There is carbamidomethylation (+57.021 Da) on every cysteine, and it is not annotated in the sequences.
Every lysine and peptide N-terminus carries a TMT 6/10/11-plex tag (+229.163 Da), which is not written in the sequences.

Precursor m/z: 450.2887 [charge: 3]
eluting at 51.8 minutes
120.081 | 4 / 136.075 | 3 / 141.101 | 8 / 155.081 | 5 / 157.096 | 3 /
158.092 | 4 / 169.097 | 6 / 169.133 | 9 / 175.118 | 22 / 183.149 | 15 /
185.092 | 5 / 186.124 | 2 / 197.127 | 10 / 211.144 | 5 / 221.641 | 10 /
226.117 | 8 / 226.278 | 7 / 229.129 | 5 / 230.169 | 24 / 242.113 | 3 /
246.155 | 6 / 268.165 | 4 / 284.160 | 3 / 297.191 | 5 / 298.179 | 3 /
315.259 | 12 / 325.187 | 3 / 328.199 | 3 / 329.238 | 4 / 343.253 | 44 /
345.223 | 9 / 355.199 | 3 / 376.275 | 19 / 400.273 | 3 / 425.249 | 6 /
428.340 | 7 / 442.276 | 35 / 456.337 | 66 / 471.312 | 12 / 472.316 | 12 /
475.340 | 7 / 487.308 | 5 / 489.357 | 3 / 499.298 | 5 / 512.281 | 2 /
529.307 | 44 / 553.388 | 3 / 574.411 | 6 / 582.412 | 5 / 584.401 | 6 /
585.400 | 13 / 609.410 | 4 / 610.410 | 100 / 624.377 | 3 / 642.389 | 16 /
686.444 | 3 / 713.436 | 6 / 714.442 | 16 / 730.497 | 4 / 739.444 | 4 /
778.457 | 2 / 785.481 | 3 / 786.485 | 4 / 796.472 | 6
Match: LIPGPLSPVAR, firm, 99%
Modified residues: only the fixed ones; Calculated monoisotopic mass: 1347.8441 Da; Matched intensity: 73%; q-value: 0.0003; Protein match: Protein PRRC2A (PRRC2A, P48634); Protein's organism: Homo sapiens; Precursor neutral mass: 1347.844 Da; Order not shown by the fragments: none
Labelled peaks: internal PG = 155.081, internal SP-CO = 157.096, y(1)-NH3 = 158.092, internal PV-CO = 169.133, y(1) = 175.118, internal IP-CO = 183.149, internal SP = 185.092, internal PV = 197.127, internal IP = 211.144, y(4)²⁺ = 221.641, y(2)-NH3 = 229.129, tag ion = 230.169, y(2) = 246.155, internal IPG = 268.165, internal SPV = 284.160, a(1) = 315.259, y(3)-NH3 = 328.199, b(1) = 343.253, y(3) = 345.223, internal GPLS = 355.199, y(4)-NH3 = 425.249, a(2) = 428.340, y(4) = 442.276, b(2) = 456.337, y(5)-NH3 = 512.281, y(5) = 529.307, b(3) = 553.388, a(4) = 582.412, b(4) = 610.410, y(6)-H2O = 624.377, y(6) = 642.389, y(7) = 739.444, y(8)-H2O = 778.457, y(8) = 796.472

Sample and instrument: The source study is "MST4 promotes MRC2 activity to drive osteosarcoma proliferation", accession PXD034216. The sample was taken from Homo sapiens. The sample: strain: SaOS-2; material: osteosarcoma cells; tmt mix: MST4 overexpression and empty vector control, three replicates each. Digested with trypsin. Instrument and fragmentation method: Orbitrap Fusion, HCD.